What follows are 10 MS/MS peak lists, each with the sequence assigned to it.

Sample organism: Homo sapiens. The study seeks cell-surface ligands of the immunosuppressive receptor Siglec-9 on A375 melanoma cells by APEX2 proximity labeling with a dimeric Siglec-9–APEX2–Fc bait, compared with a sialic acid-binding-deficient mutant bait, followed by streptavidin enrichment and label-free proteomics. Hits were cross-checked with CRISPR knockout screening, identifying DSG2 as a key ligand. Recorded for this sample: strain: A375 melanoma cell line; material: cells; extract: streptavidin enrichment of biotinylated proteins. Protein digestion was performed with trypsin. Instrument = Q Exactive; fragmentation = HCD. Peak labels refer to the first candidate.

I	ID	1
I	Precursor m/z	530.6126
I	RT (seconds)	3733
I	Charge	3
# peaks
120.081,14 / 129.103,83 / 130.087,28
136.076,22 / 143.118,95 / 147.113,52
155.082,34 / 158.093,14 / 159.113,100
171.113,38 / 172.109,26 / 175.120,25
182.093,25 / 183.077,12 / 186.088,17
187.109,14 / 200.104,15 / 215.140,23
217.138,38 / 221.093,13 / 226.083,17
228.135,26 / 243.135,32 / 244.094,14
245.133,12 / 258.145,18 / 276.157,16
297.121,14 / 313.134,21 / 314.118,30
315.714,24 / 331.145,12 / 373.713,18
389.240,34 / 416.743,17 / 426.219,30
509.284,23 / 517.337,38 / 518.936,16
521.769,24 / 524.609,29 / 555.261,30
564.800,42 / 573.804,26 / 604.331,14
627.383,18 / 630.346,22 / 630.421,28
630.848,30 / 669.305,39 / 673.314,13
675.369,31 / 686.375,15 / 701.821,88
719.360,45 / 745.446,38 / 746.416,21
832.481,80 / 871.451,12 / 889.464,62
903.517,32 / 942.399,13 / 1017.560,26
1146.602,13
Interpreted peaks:
y1	147.113
y2	276.157
y3	389.240
y4	517.337
y5	630.421
y5^2+	315.714
y6	745.446
y7	832.481
y7^2+	416.743
y8	903.517
y9	1017.560
y9^2+	509.284
y10	1146.602
y10^2+	573.804
y11^2+	630.346
b2	200.104
b3	331.145
y1-H2O	129.103
y1-NH3	130.087
y2-H2O	258.145
y10-H2O^2+	564.800
b2-H2O	182.093
b2-NH3	183.077
b3-H2O	313.134
b3-NH3	314.118
b4-H2O	426.219
b5-H2O	555.261
b6-H2O	669.305
b9-H2O	942.399
a2	172.109
p-H2O^3+	524.609
internal NA-CO	158.093
internal NA	186.088
internal LE-CO	215.140
internal ML-CO	217.138
internal EN-H2O	226.083
internal LE	243.135
internal EN	244.094
internal ML	245.133
y11^2+ isotope	630.848
Sequence: QAMLENASDIKLEK
Confidence: confident, 99%
Lower-ranked matches: none in contention

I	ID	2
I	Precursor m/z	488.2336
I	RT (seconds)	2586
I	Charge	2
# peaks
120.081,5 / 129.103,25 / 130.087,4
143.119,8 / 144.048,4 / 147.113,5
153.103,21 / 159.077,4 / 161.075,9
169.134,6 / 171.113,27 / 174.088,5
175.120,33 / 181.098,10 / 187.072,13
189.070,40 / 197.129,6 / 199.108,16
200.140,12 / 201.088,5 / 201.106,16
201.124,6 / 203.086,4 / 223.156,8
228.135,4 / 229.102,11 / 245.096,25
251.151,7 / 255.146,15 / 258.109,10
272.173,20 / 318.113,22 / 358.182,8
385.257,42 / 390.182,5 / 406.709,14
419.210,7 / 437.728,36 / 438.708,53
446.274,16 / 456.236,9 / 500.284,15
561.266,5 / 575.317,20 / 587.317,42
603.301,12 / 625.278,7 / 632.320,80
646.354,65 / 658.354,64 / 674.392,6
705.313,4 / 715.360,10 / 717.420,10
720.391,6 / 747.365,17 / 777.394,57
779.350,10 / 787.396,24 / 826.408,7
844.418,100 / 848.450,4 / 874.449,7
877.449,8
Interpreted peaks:
y1	175.120
y2	272.173
y3	385.257
y4	500.284
y5	587.317
y6	658.354
y7	787.396
y8	844.418
b2	189.070
b3	318.113
y2-NH3	255.146
y8-H2O	826.408
a2	161.075
internal GEA	258.109
Sequence: MGEASDLPR
Confidence: confident, 99%
Lower-ranked matches: none in contention

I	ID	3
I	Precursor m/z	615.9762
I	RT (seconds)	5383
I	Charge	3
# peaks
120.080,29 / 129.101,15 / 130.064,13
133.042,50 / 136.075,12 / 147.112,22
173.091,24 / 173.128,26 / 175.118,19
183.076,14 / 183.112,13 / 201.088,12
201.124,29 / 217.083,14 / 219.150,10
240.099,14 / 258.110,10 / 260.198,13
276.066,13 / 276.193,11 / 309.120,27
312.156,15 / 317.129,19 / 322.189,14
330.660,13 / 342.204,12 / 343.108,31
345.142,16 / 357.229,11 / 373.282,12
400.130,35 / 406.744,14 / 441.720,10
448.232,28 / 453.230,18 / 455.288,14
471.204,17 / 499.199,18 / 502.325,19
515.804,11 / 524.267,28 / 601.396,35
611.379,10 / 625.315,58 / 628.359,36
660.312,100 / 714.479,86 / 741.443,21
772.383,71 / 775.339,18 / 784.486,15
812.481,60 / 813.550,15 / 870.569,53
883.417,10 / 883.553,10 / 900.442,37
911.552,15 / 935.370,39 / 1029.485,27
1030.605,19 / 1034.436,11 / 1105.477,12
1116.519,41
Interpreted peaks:
y1	175.118
y3	448.232
y5	660.312
y5^2+	330.660
y6	775.339
y7	935.370
y8	1034.436
y9	1105.477
b5	628.359
b6	741.443
b7	812.481
b7^2+	406.744
b8	911.552
a7	784.486
a8	883.553
imm. F	120.080
imm. C(cam)	133.042
Sequence: LRPNFLAVC[Carbamidomethyl]DPDWSR
Confidence: confident, 99%
Lower-ranked matches: none in contention

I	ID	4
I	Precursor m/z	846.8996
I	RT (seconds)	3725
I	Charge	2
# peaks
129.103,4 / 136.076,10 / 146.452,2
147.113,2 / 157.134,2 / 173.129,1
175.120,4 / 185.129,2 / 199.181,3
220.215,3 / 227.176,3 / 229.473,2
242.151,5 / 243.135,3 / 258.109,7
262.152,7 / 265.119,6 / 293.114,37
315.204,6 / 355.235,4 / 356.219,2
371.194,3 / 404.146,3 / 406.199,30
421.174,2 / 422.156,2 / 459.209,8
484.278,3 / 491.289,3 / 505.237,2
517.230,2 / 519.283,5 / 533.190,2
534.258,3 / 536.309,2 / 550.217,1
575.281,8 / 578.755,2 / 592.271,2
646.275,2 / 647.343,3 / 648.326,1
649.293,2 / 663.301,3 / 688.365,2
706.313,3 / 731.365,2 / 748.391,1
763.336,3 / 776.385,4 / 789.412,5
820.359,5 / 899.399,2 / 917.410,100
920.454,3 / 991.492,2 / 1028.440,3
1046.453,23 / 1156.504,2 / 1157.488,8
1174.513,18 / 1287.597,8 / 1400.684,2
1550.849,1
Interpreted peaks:
y1	175.120
y2	262.152
y5	505.237
y6	592.271
y7	649.293
y8	706.313
y9	763.336
y10	820.359
y11	917.410
y11^2+	459.209
y12	1046.453
y13	1174.513
y14	1287.597
y15	1400.684
b2	293.114
b3	406.199
b4	519.283
b5	647.343
b6	776.385
y11-H2O	899.399
y12-H2O	1028.440
y13-H2O	1156.504
y13-NH3	1157.488
y13-H2O^2+	578.755
a2	265.119
a4	491.289
a6	748.391
internal LL-CO	199.181
internal LL	227.176
internal LQ	242.151
internal EL	243.135
internal QE	258.109
internal LLQ	355.235
internal ELL	356.219
internal LQE	371.194
internal ELLQ	484.278
imm. Y	136.076
Sequence: YELLQEPGGGGSGGESR
Confidence: confident, 99%
Lower-ranked matches: none in contention

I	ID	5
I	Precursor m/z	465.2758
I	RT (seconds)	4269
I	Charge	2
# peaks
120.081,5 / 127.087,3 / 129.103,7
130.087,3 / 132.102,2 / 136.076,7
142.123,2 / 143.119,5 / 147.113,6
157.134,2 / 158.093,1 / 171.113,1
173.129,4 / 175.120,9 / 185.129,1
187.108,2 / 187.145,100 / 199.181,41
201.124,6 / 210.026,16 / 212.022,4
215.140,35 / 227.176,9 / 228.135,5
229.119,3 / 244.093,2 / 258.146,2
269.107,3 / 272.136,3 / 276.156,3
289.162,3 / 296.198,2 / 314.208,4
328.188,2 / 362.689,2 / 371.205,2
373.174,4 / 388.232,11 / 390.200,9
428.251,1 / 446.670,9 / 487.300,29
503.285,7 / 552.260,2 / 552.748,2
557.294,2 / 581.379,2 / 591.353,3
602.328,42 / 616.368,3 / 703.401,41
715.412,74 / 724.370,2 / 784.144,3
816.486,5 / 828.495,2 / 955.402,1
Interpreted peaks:
y1	147.113
y5	602.328
y6	715.412
y7	828.495
b2	215.140
b5	581.379
y1-H2O	129.103
y1-NH3	130.087
a2	187.145
internal LL-CO	199.181
internal LL	227.176
Sequence: TLLRPSDK
Confidence: fairly confident, 95%
Lower-ranked matches: none in contention

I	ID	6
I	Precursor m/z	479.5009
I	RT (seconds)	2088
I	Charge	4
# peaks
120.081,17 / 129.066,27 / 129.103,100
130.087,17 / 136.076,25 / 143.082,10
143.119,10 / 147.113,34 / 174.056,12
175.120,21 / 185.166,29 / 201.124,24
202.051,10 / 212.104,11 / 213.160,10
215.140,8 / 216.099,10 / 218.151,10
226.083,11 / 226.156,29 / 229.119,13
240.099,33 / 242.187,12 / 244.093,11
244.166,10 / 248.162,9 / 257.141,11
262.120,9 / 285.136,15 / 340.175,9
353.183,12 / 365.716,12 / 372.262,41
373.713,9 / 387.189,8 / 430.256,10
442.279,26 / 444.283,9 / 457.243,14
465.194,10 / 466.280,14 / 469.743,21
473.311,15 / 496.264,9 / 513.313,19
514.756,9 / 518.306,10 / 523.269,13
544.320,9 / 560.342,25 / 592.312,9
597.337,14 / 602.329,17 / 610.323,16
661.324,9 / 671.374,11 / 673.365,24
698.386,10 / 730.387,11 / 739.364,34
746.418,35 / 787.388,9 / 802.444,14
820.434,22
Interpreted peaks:
y1	147.113
y3	372.262
y4	473.311
y5	560.342
y7	802.444
y9^2+	523.269
y1-H2O	129.103
y1-NH3	130.087
y6-NH3	671.374
y8-H2O^2+	457.243
y9-NH3^2+	514.756
y14-H2O^2+	820.434
b2-H2O	240.099
b3-H2O	353.183
b5-H2O	610.323
b6-H2O	739.364
internal KEE	387.189
Sequence: EQLKEELNENQSTPKK
Confidence: fairly confident, 90%
Lower-ranked matches: none in contention

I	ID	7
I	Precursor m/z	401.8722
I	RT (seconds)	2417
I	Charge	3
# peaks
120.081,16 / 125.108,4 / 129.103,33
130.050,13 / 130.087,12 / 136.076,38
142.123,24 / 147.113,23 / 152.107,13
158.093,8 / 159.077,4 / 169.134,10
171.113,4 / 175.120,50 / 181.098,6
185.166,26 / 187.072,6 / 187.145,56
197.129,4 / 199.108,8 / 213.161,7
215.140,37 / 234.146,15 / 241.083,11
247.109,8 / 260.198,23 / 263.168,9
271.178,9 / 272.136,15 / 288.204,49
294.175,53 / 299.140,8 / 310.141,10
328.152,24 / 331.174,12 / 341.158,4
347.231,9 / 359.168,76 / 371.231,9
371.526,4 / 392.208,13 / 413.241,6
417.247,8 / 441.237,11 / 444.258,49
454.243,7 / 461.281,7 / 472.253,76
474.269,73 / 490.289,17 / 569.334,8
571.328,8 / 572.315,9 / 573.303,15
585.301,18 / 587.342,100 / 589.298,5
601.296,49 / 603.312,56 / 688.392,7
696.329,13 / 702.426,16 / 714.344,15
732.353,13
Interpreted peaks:
y1	175.120
y2	288.204
y3	417.247
y4	474.269
y5	603.312
y6	732.353
b2	272.136
b3	359.168
b4	472.253
b5	601.296
y1-NH3	158.093
y2-NH3	271.178
y5-H2O	585.301
y6-H2O	714.344
b3-H2O	341.158
b4-H2O	454.243
a3	331.174
a4	444.258
a5	573.303
Sequence: RDSLEEGELR
Confidence: confident, 99%
Lower-ranked matches: none in contention

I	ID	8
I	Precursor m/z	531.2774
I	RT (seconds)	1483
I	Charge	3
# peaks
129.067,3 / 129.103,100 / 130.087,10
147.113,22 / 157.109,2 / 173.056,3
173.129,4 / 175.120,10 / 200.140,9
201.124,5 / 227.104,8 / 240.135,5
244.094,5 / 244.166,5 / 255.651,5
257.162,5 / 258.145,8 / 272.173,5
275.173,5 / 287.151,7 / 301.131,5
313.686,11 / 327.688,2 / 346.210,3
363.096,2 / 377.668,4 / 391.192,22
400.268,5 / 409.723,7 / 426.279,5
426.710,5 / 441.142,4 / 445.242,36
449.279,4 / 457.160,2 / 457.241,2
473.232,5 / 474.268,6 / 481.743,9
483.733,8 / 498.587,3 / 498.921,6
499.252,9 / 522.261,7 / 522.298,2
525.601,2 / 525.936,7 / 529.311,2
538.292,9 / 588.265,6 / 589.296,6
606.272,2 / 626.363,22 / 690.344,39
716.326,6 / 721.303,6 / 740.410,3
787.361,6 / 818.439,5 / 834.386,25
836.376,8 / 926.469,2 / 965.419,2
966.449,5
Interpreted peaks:
y1	175.120
y2	272.173
y3	400.268
y4	529.311
y5	626.363
y5^2+	313.686
y6	740.410
y8	926.469
b4	538.292
b6^2+	391.192
b7^2+	426.710
b8	966.449
b8^2+	483.733
y1-H2O	157.109
b2-NH3	287.151
b10-NH3^2+	588.265
p-NH3^3+	525.601
Sequence: FRPHQDANPEKPR
Confidence: confident, 99%
Lower-ranked matches: none in contention

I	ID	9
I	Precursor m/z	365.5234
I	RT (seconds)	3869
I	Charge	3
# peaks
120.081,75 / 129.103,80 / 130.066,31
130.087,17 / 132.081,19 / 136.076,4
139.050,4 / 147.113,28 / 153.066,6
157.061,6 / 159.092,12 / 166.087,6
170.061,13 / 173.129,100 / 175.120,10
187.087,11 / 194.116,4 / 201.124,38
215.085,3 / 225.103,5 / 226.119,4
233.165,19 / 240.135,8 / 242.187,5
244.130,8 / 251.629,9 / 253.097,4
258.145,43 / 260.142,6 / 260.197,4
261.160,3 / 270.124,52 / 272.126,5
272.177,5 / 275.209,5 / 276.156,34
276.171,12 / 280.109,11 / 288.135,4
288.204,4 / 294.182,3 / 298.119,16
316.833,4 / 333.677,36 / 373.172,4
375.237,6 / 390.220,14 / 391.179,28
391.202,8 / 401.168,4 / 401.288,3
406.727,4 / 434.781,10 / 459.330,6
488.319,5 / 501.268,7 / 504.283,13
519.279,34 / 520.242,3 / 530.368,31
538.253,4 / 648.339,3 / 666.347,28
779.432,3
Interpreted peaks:
y1	147.113
y2	276.156
y3	391.179
y4	519.279
y4^2+	260.142
y5	666.347
y5^2+	333.677
y6	779.432
y6^2+	390.220
y1-H2O	129.103
y1-NH3	130.087
y2-H2O	258.145
y3-H2O	373.172
y3-H2O^2+	187.087
y4-H2O	501.268
y4-NH3^2+	251.629
y5-H2O	648.339
b2-H2O	298.119
a2	288.135
internal LF-CO	233.165
internal KD	244.130
internal LF	261.160
internal FK	276.171
internal LFKD	504.283
internal FKDE	520.242
imm. F	120.081
imm. W	159.092
Sequence: EWLFKDEK
Confidence: confident, 99%
Lower-ranked matches: none in contention

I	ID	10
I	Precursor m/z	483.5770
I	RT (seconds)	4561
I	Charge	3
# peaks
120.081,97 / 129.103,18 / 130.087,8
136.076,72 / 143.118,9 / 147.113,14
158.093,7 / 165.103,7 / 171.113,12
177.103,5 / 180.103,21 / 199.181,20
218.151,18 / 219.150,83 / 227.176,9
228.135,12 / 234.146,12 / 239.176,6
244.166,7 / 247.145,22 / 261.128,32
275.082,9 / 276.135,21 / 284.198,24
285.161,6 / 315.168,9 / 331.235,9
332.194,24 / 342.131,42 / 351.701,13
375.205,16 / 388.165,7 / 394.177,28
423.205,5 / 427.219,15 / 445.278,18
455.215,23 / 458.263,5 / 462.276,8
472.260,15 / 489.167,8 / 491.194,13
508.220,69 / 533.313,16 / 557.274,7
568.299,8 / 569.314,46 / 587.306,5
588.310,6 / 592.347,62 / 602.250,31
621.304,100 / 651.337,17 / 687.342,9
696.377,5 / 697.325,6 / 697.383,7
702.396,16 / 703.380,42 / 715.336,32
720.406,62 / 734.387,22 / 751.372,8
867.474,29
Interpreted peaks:
y1	147.113
y2	234.146
y3	394.177
y4	508.220
y5	621.304
y6	734.387
b2	261.128
b5	602.250
b6	715.336
y1-H2O	129.103
y1-NH3	130.087
y4-NH3	491.194
b6-CH4SO	651.337
b6-H2O	697.325
a6	687.342
internal PED	342.131
internal INC[Carbamidomethyl]	388.165
internal PEDI	455.215
internal M[Oxidation]PED	489.167
internal PEDII	568.299
Sequence: IM[Oxidation]PEDIIINC[Carbamidomethyl]SK
Confidence: confident, 99%
Lower-ranked matches: none in contention